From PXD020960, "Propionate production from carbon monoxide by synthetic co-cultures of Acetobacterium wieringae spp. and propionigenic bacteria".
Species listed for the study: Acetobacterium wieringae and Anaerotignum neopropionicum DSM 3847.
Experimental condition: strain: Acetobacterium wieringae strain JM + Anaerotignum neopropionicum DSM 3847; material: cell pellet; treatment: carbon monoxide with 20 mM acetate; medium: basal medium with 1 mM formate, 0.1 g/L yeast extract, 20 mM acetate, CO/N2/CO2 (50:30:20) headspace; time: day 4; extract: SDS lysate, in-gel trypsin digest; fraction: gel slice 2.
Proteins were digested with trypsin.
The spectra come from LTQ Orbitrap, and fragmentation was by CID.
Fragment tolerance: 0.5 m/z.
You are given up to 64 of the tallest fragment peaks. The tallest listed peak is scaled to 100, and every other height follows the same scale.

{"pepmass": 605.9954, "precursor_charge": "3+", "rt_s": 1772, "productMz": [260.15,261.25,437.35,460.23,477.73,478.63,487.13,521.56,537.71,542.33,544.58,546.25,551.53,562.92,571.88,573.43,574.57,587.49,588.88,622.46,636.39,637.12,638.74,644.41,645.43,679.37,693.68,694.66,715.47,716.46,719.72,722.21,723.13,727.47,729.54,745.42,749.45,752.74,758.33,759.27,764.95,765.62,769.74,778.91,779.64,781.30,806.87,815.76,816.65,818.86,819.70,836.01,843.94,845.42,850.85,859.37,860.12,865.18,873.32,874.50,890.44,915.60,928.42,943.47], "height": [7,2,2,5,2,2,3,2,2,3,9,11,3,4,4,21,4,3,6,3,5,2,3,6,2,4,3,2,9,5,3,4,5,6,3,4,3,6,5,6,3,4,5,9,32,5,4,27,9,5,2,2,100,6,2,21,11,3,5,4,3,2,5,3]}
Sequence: VSDEDKAKVEAAIAELK
Conf.: high
Molecular formula: C78H134N20O29
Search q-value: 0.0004
Source protein: Chaperone protein DnaK (dnaK, A0ABY6HHA2)
Location: 530-546
Protein's organism: Acetobacterium wieringae
Precursor neutral mass: 1814.964 Da
Interpreted peaks:
y2: 260.15
y4: 460.23
b5: 546.25
y11^2+: 571.88
y5: 573.43
y5 M+1: 574.57
y6: 644.41
y6 M+1: 645.43
y7: 715.47
y7 M+1: 716.46
b7: 745.42
b15^2+: 778.91
y15^2+: 815.76
y16^2+: 859.37
y9: 943.47